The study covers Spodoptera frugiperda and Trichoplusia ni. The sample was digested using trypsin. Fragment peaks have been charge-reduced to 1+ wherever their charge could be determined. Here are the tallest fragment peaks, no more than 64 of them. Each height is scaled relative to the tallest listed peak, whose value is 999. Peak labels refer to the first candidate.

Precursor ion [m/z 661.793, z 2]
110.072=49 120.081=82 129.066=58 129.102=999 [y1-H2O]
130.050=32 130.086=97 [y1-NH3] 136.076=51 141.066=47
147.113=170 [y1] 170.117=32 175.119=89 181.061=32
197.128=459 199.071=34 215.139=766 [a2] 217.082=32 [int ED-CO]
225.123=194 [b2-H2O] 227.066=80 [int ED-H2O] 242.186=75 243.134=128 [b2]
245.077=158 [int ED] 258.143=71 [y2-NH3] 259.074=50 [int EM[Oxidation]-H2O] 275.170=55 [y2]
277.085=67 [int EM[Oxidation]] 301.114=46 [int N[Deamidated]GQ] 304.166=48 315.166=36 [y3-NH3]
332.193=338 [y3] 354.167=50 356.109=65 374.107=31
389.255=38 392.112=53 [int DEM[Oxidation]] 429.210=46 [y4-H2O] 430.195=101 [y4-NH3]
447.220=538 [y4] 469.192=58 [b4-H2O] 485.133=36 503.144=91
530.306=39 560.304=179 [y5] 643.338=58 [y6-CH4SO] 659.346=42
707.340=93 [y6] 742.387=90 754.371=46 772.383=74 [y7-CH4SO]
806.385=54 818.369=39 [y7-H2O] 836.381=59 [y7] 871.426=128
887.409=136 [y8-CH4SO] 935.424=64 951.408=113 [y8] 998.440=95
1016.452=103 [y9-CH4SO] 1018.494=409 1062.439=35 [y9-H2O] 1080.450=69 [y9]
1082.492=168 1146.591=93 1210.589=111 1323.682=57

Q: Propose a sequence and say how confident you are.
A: ELEDEM[Oxidation]LN[Deamidated]GQK [99%]

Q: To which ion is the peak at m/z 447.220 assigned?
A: The identity of the m/z 447.220 peak is y4: the last 4 residues (NGQK), charge 1+.